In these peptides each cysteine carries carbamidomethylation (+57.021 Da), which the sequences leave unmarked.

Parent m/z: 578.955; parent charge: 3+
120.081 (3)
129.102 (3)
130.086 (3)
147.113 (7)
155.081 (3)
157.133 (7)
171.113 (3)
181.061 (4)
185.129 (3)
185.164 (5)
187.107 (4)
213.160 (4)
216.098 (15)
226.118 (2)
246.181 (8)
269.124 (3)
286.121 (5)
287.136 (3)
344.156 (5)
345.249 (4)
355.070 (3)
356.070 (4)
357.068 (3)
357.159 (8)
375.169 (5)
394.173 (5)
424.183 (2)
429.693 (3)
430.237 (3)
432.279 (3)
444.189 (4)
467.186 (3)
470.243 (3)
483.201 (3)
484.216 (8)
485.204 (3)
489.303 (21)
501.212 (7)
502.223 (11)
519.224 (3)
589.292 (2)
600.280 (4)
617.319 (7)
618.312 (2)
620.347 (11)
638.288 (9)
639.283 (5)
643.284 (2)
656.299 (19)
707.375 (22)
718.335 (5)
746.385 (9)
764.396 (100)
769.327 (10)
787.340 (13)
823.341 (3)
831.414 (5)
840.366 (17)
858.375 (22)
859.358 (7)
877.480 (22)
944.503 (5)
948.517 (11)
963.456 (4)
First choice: SQQGTPGMALGSMGSVVK
Posterior probability: 0.99
Modified residues: none; Molecular formula: C71H123N21O25S2; Bonds covered: 14 of 17; Organism: Homo sapiens; Neutral mass: 1733.843 Da; Stretches of unproven order: S1-Q2, G4-T5, P6-G7
Peak assignments: y1-H2O at 129.102, y1-NH3 at 130.086, y1 at 147.113, internal PG at 155.081, internal AL-CO at 157.133, internal LG at 171.113, internal AL at 185.129, internal SV at 187.107, b2 at 216.098, y2 at 246.181, internal QGT-H2O at 269.124, internal PGM at 286.121, internal QGT at 287.136, b3 at 344.156, y3 at 345.249, internal PGMA at 357.159, internal MGSV at 375.169, y9-H2O++ at 430.237, y4 at 432.279, internal PGMAL at 470.243, b5-H2O at 484.216, y5 at 489.303, b5 at 502.223, y13++ at 617.319, y6 at 620.347, b7-H2O at 638.288, b7 at 656.299, y7 at 707.375, y8-H2O at 746.385, y8 at 764.396, b8-H2O at 769.327, b8 at 787.340, b9-H2O at 840.366, b9 at 858.375, y9 at 877.480, y10 at 948.517

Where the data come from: The sample under study is from Homo sapiens. These are HCD spectra.